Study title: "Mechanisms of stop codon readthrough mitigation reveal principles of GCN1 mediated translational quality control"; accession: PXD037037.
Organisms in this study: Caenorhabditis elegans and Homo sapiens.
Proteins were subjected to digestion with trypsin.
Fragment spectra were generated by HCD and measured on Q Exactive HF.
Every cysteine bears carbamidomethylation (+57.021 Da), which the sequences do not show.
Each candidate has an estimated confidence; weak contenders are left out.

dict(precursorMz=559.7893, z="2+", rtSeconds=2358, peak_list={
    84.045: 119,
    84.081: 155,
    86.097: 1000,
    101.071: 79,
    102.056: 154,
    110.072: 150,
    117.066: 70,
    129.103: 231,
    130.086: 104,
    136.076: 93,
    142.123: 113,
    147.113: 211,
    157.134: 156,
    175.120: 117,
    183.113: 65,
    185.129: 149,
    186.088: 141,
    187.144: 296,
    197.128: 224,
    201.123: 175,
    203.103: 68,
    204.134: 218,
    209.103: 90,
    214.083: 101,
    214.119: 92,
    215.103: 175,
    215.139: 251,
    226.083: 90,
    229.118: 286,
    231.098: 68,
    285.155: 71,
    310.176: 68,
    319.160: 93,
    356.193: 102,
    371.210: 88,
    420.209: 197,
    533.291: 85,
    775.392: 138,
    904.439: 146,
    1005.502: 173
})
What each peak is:
147.113: y1 +K
204.134: y2 +G
319.160: y3 +D
420.209: y4 +T
533.291: y5 +L
775.392: y7 +NQ
904.439: y8 +E
215.139: b2 +IT
129.103: y1-H2O
130.086: y1-NH3
197.128: b2-H2O
187.144: a2
203.103: internal TE-CO
231.098: internal TE
356.193: internal NQL
84.045: immonium E-H2O
84.081: immonium K-NH3
86.097: immonium L/I
101.071: immonium Q
102.056: immonium E
Assignment: ITENQLTDGK
Conf.: high, 99%
Theoretical neutral mass: 1117.5615 Da | Error: +2.3 ppm | Explained intensity: 62% | Cleavages seen: 7 of 9 | From protein: rRNA biogenesis protein RRP5 (let-716, Q18038) | Location: 1236-1245 | Organism: Caenorhabditis elegans | Stretches of unproven order: I1-T2, N4-Q5